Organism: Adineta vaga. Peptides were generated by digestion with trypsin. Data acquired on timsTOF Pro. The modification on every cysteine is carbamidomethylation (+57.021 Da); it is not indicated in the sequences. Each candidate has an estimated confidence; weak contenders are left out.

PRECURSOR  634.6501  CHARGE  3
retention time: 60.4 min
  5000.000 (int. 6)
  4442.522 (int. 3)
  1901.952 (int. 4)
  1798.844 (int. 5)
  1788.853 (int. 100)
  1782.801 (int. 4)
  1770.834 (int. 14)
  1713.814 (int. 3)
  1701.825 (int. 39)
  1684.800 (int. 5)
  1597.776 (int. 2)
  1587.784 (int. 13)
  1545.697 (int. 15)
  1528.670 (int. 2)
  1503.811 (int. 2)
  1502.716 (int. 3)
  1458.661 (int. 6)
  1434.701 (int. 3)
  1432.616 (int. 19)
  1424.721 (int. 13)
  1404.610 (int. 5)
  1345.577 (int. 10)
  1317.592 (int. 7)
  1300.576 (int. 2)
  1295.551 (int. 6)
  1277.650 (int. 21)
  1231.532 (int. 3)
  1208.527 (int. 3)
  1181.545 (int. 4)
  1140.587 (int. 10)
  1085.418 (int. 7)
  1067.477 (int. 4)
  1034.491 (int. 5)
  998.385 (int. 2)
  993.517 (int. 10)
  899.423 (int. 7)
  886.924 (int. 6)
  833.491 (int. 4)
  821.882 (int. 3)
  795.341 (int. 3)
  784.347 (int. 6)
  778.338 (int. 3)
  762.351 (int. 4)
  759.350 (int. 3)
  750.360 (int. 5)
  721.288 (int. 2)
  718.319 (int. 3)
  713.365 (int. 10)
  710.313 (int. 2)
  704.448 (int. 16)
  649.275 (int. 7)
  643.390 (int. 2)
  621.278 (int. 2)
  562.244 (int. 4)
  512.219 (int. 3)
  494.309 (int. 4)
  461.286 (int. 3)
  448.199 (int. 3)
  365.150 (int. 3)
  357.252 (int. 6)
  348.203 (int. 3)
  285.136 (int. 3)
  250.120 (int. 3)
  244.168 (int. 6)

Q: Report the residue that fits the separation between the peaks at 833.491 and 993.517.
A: A difference of 160.026 is observed; it matches cysteine (C) with carbamidomethylation, residue mass 160.031.

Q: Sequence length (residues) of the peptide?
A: It has 15 residues.

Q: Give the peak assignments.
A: y2+ 244.168, int FH 285.136, int PIH 348.203, y3+ 357.252, int YFH 448.199, int PIHL 461.286, y4+ 494.309, int NYFH 562.244, y6+ 704.448, b6+ 762.351, y7+ 833.491, y8+ 993.517, y9+ 1140.587, y10+ 1277.650, b10+ 1295.551, y11+ 1424.721, b12-NH3+ 1528.670, b12+ 1545.697, y12+ 1587.784, y13-NH3+ 1684.800, y13+ 1701.825, y14-H2O+ 1770.834, y14+ 1788.853, parent+ 1901.952

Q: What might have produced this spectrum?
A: LSNYFHFCEPIHLPK
Estimated confidence: 99%
Close rivals: n/a

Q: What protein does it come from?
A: Uncharacterized protein (VCS650_LOCUS23164, A0A814TAP7, Adineta steineri), residues 215 to 229; number of other genes with the same peptide: 7.